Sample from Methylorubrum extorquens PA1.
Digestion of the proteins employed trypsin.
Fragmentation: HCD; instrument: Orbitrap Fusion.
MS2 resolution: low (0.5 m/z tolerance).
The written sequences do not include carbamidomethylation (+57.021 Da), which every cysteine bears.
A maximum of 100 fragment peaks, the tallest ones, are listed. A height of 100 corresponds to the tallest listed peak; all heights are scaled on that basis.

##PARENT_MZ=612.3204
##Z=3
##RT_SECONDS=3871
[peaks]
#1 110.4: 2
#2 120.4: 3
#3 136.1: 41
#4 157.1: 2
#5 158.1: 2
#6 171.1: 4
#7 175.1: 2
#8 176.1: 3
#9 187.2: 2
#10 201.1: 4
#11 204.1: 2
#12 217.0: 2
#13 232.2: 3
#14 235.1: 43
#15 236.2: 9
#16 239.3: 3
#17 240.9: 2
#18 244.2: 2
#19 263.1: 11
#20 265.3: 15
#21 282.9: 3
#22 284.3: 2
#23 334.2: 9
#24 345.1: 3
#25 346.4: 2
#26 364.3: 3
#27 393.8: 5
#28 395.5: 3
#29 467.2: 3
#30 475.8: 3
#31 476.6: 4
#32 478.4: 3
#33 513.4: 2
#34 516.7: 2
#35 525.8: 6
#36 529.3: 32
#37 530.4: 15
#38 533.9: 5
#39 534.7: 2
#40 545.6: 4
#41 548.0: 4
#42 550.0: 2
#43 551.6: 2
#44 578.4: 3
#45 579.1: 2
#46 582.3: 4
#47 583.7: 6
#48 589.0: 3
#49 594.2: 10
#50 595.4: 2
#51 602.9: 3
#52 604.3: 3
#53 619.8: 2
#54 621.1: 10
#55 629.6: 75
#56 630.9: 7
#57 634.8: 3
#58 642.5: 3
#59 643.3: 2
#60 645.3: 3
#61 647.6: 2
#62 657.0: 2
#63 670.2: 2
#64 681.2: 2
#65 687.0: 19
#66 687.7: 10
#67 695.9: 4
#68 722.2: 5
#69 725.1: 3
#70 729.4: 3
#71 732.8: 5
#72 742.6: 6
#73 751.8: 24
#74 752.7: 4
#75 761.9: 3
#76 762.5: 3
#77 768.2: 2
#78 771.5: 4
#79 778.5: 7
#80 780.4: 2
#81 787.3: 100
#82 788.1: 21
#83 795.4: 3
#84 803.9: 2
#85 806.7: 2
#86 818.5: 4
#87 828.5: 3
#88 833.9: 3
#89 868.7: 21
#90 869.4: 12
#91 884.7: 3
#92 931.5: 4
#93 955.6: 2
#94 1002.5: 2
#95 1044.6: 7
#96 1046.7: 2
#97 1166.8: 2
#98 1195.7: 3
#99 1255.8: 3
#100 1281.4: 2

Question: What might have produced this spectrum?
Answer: VYAEDPTRNFLPSIGR 0.99

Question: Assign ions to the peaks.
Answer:
175.1 y1
232.2 y2
345.1 y3
529.3 y5
265.3 y5++
642.5 y6
629.6 y11++
687.0 y12++
751.8 y13++
787.3 y14++
868.7 y15++
263.1 b2
334.2 b3
578.4 b5
1046.7 b9
157.1 y1-H2O
771.5 y7-H2O
235.1 a2
136.1 Imm-Y

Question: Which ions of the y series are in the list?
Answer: y1, y2, y3, y5, y6, y11, y12, y13, y14 and y15.

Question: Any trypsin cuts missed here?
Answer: Yes; the enzyme missed 1, after R8.